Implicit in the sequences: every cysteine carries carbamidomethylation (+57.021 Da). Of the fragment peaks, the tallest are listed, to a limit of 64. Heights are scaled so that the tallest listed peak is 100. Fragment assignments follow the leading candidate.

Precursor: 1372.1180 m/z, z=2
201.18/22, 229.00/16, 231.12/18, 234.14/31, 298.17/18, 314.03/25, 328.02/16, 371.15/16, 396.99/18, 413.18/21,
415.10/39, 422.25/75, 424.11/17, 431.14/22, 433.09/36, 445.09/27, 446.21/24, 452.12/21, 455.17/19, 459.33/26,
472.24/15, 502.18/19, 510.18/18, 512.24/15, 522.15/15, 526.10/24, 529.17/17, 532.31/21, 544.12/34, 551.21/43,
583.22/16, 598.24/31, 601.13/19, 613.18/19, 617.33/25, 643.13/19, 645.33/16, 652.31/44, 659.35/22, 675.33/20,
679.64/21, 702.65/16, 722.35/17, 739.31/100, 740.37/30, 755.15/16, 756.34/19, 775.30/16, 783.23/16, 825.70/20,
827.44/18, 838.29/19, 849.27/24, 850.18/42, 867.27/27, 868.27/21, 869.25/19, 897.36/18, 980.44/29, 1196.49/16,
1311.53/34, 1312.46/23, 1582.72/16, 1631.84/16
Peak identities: 234.14 [y2 +SK], 422.25 [y4 +ST], 551.21 [y5 +E], 652.31 [y6 +T], 739.31 [y7 +S], 867.27 [y8 +Q], 980.44 [y9 +I], 1196.49 [y11 +TD], 1311.53 [y12 +D], 1582.72 [y15 +ASI], 229.00 [b2 +VE], 431.14 [b4 +SD], 532.31 [b5 +T], 722.35 [y7-NH3], 298.17 [b3-H2O], 413.18 [b4-H2O], 643.13 [b6-H2O], 756.34 [b7-H2O], 201.18 [a2], 849.27 [y8-H2O or y16^2], 740.37 [y7 M+1], 1312.46 [y12 M+1]
Proposed peptide: VESDTELSADNASIDTDIQSTESTSK, probability 99%
Modified residues: none | Calculated monoisotopic mass: 2742.2203 Da | Intensity explained: 43% | Protein match: Protein GrpE (grpE, Q114R5) | Location: 37-62 | Order taken from the database: V1-E2, S3-D4, E6-N11, A12-I14, T16-D17, S23-T24, S25-K26

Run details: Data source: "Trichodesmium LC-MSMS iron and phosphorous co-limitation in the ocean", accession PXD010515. The sample was taken from Trichodesmium erythraeum IMS101. Cleaved with trypsin. Instrument | Orbitrap Fusion. Fragment m/z values are accurate only to about 0.5.